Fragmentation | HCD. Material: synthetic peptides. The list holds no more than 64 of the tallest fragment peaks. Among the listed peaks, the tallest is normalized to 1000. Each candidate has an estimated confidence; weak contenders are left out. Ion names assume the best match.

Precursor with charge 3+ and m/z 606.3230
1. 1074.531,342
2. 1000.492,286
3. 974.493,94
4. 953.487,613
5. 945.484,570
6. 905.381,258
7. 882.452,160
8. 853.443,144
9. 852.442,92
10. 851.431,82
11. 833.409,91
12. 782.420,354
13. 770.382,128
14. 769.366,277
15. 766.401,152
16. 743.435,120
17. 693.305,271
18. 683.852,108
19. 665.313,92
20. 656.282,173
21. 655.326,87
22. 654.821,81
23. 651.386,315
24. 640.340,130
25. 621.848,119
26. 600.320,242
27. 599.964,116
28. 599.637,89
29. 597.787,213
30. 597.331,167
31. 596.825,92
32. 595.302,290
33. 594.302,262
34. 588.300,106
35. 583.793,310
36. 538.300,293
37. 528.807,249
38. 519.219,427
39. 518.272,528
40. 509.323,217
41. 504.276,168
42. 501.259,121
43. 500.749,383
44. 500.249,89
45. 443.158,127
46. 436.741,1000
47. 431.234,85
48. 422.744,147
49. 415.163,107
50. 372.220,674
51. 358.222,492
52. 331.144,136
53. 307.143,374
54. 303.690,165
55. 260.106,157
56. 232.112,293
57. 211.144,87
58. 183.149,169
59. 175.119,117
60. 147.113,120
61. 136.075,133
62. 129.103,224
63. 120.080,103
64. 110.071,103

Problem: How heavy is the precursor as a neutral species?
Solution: 1815.947 Da = 3 × (m/z − 1.00728).

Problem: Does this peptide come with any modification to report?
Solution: No modifications to list.

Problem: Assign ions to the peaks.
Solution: 175.119 [y1], 538.300 [y4], 651.386 [y5], 782.420 [y6], 945.484 [y7], 1074.531 [y8], 654.821 [y10++], 509.323 [b5], 303.690 [b6++], 743.435 [b7], 372.220 [b7++], 436.741 [b8++], 518.272 [b9++], 583.793 [b10++], 640.340 [b11++], 683.852 [b12++], 597.787 [y9-NH3++], 600.320 [parent-H2O+++], 110.071 [imm(H)], 136.075 [imm(Y)], 655.326 [y10++ 13C]

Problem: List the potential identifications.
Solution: {"GPRVVPHEYMLSIYR": 0.99}